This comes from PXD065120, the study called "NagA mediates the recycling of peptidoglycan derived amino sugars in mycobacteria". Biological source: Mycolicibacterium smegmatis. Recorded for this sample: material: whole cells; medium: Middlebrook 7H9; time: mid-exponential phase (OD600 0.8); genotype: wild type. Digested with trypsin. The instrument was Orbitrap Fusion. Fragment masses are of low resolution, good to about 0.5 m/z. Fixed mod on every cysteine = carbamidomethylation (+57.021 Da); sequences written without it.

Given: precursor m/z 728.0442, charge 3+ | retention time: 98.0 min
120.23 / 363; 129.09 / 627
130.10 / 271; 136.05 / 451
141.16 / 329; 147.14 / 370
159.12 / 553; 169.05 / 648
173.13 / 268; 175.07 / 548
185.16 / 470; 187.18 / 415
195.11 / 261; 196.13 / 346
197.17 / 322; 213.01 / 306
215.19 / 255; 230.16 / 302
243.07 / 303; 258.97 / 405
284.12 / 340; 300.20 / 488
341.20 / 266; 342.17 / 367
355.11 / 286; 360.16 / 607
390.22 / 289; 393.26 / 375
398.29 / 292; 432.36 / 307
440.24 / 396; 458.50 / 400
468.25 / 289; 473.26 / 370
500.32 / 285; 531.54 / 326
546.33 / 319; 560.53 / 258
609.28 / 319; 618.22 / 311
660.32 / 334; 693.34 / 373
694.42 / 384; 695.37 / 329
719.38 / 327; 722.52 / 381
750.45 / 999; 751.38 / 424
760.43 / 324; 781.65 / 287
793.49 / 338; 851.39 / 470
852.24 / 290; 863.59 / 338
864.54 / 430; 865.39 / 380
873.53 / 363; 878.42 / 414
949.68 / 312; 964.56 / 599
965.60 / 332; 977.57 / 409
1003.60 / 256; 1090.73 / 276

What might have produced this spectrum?
IGEYYHDVLTQLGFNATLK
Conf.: confident

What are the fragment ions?
120.23 → imm. F
129.09 → y(1)-H2O
136.05 → imm. Y
147.14 → y(1)
300.20 → b(3)
432.36 → y(4)
546.33 → y(5)
660.32 → b(11)++
693.34 → y(6)
750.45 → y(7)
751.38 → y(7) isotope
863.59 → y(8)
878.42 → b(7)
1090.73 → b(9)